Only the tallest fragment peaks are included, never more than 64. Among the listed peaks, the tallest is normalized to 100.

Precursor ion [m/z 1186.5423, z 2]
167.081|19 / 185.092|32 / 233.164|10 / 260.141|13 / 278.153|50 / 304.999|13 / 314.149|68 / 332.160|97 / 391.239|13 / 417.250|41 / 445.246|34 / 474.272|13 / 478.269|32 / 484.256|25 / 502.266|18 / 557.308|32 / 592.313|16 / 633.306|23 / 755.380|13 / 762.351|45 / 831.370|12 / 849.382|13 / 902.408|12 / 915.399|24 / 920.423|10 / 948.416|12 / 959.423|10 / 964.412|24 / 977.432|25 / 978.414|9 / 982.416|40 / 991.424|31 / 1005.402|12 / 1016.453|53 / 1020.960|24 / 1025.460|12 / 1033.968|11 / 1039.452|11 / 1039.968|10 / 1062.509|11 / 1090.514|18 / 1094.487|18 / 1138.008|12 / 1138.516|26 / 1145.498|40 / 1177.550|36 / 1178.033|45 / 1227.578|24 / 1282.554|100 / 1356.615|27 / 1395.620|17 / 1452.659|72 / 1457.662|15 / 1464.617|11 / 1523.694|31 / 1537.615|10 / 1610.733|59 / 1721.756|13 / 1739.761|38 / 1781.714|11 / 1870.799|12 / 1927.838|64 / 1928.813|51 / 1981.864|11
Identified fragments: 167.081 [b2-H2O] | 185.092 [b2] | 260.141 [y2-H2O] | 278.153 [y2] | 314.149 [b3-H2O] | 332.160 [b3] | 391.239 [y3] | 417.250 [a4] | 445.246 [b4] | 474.272 [a5] | 478.269 [y4] | 484.256 [b5-H2O] | 502.266 [b5] | 592.313 [y5] | 633.306 [b6] | 755.380 [y6] | 762.351 [b7] | 831.370 [b8-H2O] | 849.382 [b8] | 902.408 [b9-H2O] | 915.399 [y7] | 920.423 [b9] | 959.423 [b10-H2O] | 964.412 [y17^2] | 977.432 [b10] | 982.416 [b18-H2O^2] | 991.424 [b18^2] | 1016.453 [y8] | 1020.960 [y18^2] | 1039.452 [b19-NH3^2] | 1090.514 [b11] | 1094.487 [y19^2] | 1138.008 [y20^2] | 1138.516 [y20^2+i] | 1145.498 [y9] | 1177.550 [parent-H2O^2] | 1178.033 [parent-NH3^2] | 1227.578 [b12] | 1282.554 [y10] | 1356.615 [b13] | 1395.620 [y11] | 1452.659 [y12] | 1457.662 [b14] | 1523.694 [y13] | 1610.733 [y14] | 1721.756 [y15-H2O] | 1739.761 [y15] | 1870.799 [y16] | 1927.838 [y17] | 1981.864 [b18]
Proposed sequence: PSFLGMESAGIHETC(+57.02)YNSIMK, 99%
PTMs: carbamidomethylation on C15
Calculated monoisotopic mass: 2371.0647 Da
Precursor error: +2.3 ppm
Intensity explained: 88%
Cleavages seen: 19 of 20
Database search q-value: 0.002
Specificity: one end was not made by the enzyme

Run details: Proteolysis: trypsin. Acquisition: HCD on Q Exactive HF-X.